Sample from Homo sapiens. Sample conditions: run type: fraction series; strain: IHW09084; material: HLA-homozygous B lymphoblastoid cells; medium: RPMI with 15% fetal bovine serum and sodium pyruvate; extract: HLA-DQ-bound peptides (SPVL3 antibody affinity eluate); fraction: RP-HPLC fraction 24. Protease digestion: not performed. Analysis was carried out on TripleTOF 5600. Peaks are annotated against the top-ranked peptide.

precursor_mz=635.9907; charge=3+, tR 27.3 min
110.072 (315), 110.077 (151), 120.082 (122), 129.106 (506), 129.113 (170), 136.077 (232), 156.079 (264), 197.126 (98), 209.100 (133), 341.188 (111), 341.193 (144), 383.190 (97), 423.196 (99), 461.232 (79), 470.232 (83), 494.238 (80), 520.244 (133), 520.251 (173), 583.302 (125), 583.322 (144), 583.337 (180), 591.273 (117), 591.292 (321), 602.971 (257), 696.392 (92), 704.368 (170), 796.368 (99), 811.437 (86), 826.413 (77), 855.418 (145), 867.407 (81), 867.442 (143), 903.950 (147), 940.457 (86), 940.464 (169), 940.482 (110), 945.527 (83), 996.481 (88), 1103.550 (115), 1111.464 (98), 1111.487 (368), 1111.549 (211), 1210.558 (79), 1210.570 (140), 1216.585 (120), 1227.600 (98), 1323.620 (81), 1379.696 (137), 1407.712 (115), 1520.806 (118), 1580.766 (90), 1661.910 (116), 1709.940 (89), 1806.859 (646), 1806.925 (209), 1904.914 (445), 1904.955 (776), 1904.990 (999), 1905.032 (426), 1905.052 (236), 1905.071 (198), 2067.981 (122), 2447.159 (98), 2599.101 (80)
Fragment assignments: 156.079: y(1) +H, 341.193: y(3) +GK, 470.232: y(4) +E, 583.322: y(5) +L, 696.392: y(6) +I, 811.437: y(7) +D, 940.482: y(8) +E, 1103.550: y(9) +Y, 855.418: y(15)++, 1806.925: y(16) +P, 903.950: y(16)++, 602.971: y(16)+++, 197.126: b(2) +VP, 383.190: b(4) +EG, 1210.570: b(11), 1407.712: y(12)-NH3, 867.442: b(16)-NH3++, 423.196: int. EGVH, 520.251: int. PEGVH, 110.072: imm(H), 136.077: imm(Y)
Best hit: VPEGVHALYEDILEGKH (99%)
PTMs: none | Formula: C86H132N22O27 | Calculated mass: 1904.9632 Da | Precursor mass error: -6.8 ppm | Matched intensity: 27% | Backbone bonds with an ion: 11 of 16 | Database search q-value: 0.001 | From protein: Zinc transporter ZIP9 (SLC39A9, Q9NUM3) | Protein's organism: Homo sapiens | Order taken from the database: E3-G4, V5-L8, G15-K16